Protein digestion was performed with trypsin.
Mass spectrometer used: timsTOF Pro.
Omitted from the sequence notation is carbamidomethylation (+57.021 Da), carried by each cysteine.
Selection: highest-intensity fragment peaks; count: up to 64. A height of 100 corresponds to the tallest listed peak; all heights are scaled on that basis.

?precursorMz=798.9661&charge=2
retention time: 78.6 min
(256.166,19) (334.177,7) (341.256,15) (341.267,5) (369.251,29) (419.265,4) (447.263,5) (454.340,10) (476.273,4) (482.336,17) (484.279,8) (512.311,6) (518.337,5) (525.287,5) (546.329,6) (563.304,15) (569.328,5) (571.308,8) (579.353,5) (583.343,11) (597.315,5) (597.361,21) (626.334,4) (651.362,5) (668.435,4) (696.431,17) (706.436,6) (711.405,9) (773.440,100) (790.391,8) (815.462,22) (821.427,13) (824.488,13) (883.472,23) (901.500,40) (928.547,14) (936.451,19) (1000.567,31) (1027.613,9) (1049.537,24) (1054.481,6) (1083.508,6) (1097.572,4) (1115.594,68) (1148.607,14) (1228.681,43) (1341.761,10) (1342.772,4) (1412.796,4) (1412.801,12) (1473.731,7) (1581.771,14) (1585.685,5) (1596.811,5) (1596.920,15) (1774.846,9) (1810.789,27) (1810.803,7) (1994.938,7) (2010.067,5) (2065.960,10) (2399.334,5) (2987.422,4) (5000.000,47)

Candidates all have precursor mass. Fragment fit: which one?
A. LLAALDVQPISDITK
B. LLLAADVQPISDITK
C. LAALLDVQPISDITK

Which one? C, LAALLDVQPISDITK. Matched b and y ions: 12 for A, 10 for B and 15 for C.

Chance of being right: 0.99
Ion assignments: [(256.166, "b(3)"), (341.256, "a(4)"), (369.251, "b(4)"), (454.340, "a(5)"), (476.273, "y(4)"), (482.336, "b(5)"), (563.304, "y(5)"), (579.353, "b(6)-H2O"), (597.361, "b(6)"), (668.435, "a(7)"), (696.431, "b(7)"), (773.440, "y(7)"), (824.488, "b(8)"), (901.500, "y(8)"), (1000.567, "y(9)"), (1115.594, "y(10)"), (1228.681, "y(11)"), (1341.761, "y(12)"), (1342.772, "y(12) 13C"), (1412.801, "y(13)"), (1596.920, "precursor")]
Likely co-fragmented peptide: YGIIVIDGNGSLFAR, 2+, precursor 797.94. Ions: b(3) 334.177, b(4) 447.263, b(5) 546.329, y(8) 821.427, y(9) 936.451, y(10) 1049.537, y(11) 1148.607